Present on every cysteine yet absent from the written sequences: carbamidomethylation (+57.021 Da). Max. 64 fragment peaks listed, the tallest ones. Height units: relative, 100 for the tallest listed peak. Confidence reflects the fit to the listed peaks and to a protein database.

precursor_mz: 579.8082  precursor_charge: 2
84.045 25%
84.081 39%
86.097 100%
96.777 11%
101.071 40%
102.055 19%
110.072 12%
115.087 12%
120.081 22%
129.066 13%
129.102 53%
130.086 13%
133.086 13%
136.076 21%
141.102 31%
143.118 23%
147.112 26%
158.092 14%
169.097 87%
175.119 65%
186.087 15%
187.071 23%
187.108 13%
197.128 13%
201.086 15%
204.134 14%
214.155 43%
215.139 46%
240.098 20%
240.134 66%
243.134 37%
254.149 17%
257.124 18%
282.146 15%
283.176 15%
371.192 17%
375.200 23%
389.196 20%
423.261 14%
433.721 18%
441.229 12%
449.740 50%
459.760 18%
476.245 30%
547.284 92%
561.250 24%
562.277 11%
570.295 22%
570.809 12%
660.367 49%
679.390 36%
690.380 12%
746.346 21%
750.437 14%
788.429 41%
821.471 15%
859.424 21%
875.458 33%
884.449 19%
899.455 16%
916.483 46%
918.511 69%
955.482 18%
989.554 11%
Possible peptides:
1. LEQQIATAER: 0.99
Theoretical neutral mass: 1157.6041 Da
Cleavages seen: 7 of 9
Order not shown by the fragments: L1-E2, A8-E9
Interpreted peaks: 84.05 -> E-H2O immonium, 86.10 -> L/I immonium, 101.07 -> Q immonium, 102.06 -> E immonium, 158.09 -> y(1)-NH3, 175.12 -> y(1), 215.14 -> a(2), 243.13 -> b(2), 371.19 -> b(3), 375.20 -> y(3), 449.74 -> y(8)-H2O++, 476.25 -> y(4), 547.28 -> y(5), 570.81 -> precursor-H2O++, 660.37 -> y(6), 788.43 -> y(7), 899.46 -> y(8)-NH3, 916.48 -> y(8)

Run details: enzyme=trypsin. Fragmentation was carried out by HCD, with Q Exactive as the instrument.